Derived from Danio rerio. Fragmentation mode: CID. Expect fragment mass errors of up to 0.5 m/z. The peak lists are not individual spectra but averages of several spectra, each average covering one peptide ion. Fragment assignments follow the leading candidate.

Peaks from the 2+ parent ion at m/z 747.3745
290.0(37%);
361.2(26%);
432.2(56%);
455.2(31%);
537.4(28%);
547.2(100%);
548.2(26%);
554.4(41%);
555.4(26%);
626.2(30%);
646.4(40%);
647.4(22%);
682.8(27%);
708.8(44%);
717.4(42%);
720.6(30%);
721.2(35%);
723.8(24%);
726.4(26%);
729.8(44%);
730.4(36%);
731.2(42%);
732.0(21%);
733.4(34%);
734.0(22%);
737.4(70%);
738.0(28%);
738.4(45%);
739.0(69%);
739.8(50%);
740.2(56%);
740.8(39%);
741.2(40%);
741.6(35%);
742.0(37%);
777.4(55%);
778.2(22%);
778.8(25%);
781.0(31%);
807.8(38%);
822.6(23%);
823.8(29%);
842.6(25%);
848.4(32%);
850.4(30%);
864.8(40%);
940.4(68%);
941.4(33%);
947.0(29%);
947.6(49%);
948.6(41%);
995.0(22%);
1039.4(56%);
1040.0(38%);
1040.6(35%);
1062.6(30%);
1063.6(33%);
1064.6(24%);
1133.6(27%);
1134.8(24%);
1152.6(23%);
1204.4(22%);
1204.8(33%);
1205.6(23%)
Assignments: y2 +DR 290.0, y3 +A 361.2, y4 +A 432.2, y5 +D 547.2, y6 +V 646.4, y7 +M 777.4, y8 +Y 940.4, y9 +V 1039.4, y10 +I 1152.6, b5 455.2, b6 +V 554.4, b7 +Y 717.4, b8 +M 848.4, b9 +V 947.6, b10 +D 1062.6, b11 +A 1133.6, b12 +A 1204.4, b6-NH3 537.4, y5 13C 548.2, y6 13C 647.4, y8 13C 941.4
Suggested sequence: GVNAIVYMVDAADR
Conf.: 0.99
Mods: none | Molecular formula: C64H104N18O21S | Calculated mass: 1492.7344 Da | Bond coverage: 9 of 13 | Source protein: ADP-ribosylation factor-like protein 8B-A (arl8ba, Q6NZW8) | Order taken from the database: G1-A4, D13-R14